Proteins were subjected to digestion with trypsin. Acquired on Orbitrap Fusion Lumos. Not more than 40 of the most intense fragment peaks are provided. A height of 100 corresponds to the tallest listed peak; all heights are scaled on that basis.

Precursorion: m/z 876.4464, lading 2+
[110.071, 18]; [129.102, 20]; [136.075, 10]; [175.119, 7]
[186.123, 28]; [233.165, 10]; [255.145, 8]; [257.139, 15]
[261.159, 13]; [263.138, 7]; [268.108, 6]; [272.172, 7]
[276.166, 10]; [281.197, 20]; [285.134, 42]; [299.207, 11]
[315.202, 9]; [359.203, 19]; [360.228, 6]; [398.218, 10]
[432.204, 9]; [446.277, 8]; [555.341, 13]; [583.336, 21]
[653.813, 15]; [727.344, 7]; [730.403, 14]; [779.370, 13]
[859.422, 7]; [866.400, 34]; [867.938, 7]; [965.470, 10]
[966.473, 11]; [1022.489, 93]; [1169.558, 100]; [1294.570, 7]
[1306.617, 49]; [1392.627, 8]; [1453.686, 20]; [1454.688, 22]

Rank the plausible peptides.
GKIFHFGVSGAYESPR [0.99]

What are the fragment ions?
- imm H, 110.071
- imm Y, 136.075
- y1, 175.119
- b2, 186.123
- internal IF-CO, 233.165
- y2-NH3, 255.145
- internal FH-CO, 257.139
- internal IF, 261.159
- y2, 272.172
- b3-H2O, 281.197
- internal FH, 285.134
- b3, 299.207
- y3, 359.203
- internal IFH, 398.218
- internal FHF, 432.204
- b4, 446.277
- a5, 555.341
- b5, 583.336
- y12^2, 653.813
- y13^2, 727.344
- b6, 730.403
- y7, 779.370
- y8, 866.400
- parent-NH3^2, 867.938
- y9, 965.470
- y9+i, 966.473
- y10, 1022.489
- y11, 1169.558
- y12, 1306.617
- y13, 1453.686
- y13+i, 1454.688